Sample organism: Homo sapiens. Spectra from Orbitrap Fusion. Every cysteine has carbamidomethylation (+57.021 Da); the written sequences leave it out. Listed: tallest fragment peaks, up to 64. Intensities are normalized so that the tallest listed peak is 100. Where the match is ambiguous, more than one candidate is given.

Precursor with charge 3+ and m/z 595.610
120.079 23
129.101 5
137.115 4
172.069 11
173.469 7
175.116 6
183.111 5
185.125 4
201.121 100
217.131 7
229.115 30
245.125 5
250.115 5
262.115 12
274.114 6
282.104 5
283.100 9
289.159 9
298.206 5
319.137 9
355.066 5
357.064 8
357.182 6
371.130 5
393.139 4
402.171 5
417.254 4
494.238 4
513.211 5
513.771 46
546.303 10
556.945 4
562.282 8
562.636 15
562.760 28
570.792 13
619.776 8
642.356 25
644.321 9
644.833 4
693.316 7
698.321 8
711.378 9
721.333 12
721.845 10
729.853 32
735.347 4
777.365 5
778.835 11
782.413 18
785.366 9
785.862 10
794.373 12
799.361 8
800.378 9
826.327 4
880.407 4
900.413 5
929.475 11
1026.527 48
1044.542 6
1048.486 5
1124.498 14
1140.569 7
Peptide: VEGNFNPFAS(+79.97)PQKNR
Reliability: 0.99
Molecular formula: C75H114N23O26P
Monoisotopic mass: 1783.8043 Da
Taxon: Homo sapiens
Neutral mass: 1783.808 Da
Fragment ions:
* 120.08 = imm. F
* 172.07 = internal GN
* 175.12 = y1
* 201.12 = a2
* 217.13 = internal PF-CO
* 229.12 = b2
* 245.13 = internal PF
* 262.12 = internal NF
* 289.16 = y2
* 319.14 = internal GNF
* 417.25 = y3
* 513.77 = y9-H3PO4(2+)
* 562.76 = y9(2+)
* 570.79 = y10-H3PO4(2+)
* 619.78 = y10(2+)
* 642.36 = y5
* 644.32 = y11-H3PO4(2+)
* 644.83 = y11-H3PO4(2+) isotope
* 693.32 = y11(2+)
* 711.38 = y6-H3PO4
* 729.85 = y13-H3PO4(2+)
* 778.84 = y13(2+)
* 782.41 = y7-H3PO4
* 794.37 = y14-H3PO4(2+)
* 880.41 = y7
* 929.48 = y8-H3PO4
* 1026.53 = y9-H3PO4
* 1124.50 = y9
* 1140.57 = y10-H3PO4